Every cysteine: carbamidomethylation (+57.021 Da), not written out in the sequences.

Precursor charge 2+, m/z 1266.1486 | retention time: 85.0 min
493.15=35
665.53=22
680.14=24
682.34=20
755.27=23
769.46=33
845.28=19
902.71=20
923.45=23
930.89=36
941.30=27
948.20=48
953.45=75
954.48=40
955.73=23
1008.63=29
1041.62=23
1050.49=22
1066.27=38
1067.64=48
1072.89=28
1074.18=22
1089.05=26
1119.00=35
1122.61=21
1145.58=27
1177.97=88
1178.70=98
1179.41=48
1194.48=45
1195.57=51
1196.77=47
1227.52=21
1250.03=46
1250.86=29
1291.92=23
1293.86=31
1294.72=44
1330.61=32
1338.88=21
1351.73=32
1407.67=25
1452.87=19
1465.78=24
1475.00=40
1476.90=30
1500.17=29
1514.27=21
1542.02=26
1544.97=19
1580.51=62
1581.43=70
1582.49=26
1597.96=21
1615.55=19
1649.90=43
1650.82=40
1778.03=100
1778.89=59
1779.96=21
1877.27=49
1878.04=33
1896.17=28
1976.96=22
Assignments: y(6) 680.14 | y(9) 953.45 | y(9) isotope 954.48 | y(11) 1195.57 | y(11) isotope 1196.77 | y(12) 1294.72 | y(13) 1407.67 | b(16) 1465.78 | y(16) 1649.90 | y(16) isotope 1650.82 | y(18) 1778.03 | y(18) isotope 1778.89 | y(19) 1877.27
Matches:
1) EAANGLVVGAGNALVQ[Deamidated]IGSETDFVAK	probable
PTMs: deamidation on Q16
Calculated monoisotopic mass: 2530.2915 Da
Precursor mass error: -3.5 ppm
Explained intensity: 27%
Cleavages seen: 9 of 25
Taxon: Cutibacterium granulosum
Neutral mass: 2530.283 Da
Order not shown by the fragments: E1-V7, G9-A10, G11-A13, G18-E20, T21-K26

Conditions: The sample was obtained from Cutibacterium granulosum DSM 20700. Peptides were generated by digestion with trypsin. Which instrument and fragmentation? Orbitrap Fusion Lumos and CID. Low-resolution MS/MS; allow 0.5 m/z on fragment masses.